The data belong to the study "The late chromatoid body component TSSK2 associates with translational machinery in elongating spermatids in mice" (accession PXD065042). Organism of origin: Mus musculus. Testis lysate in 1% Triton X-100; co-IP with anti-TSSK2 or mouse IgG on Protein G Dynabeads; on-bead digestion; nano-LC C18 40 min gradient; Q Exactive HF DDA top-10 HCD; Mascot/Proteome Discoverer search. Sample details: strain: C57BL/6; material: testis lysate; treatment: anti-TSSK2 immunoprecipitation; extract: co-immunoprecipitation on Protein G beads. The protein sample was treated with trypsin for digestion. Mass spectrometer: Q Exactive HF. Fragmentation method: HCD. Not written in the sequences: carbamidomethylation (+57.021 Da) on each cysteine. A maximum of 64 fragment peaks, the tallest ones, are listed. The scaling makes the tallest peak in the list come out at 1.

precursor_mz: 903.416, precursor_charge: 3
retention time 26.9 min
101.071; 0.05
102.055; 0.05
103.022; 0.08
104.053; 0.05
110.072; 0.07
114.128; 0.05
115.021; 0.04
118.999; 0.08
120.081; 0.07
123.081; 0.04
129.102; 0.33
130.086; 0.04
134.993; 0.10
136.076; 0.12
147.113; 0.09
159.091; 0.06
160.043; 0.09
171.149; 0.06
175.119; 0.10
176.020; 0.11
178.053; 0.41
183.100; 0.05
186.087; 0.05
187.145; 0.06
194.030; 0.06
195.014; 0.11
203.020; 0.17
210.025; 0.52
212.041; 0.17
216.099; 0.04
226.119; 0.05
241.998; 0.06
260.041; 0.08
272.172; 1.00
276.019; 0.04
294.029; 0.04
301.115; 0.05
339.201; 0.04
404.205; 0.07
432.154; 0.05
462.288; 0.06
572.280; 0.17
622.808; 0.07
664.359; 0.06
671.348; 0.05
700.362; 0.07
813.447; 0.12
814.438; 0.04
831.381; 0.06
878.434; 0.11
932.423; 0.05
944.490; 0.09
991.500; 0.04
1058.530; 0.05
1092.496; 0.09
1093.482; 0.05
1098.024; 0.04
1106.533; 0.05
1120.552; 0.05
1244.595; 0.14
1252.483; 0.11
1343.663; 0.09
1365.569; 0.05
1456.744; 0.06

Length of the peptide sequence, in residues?
It contains 24 residues.

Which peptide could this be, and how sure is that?
TAERELLMNADVICCTCVGAGDPR
Probability: 99%

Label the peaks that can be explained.
272.172: y2, 572.280: y6, 1244.595: b11, 813.447: b7, 1252.483: y11, 175.119: y1, 944.490: b8, 1343.663: b12, 700.362: b6, 831.381: y8, 1456.744: b13, 932.423: y9, 1058.530: b9, 104.053: imm M, 301.115: internal NAD, 102.055: imm E, 1365.569: y12, 186.087: internal GAG, 671.348: y7, 432.154: internal MNAD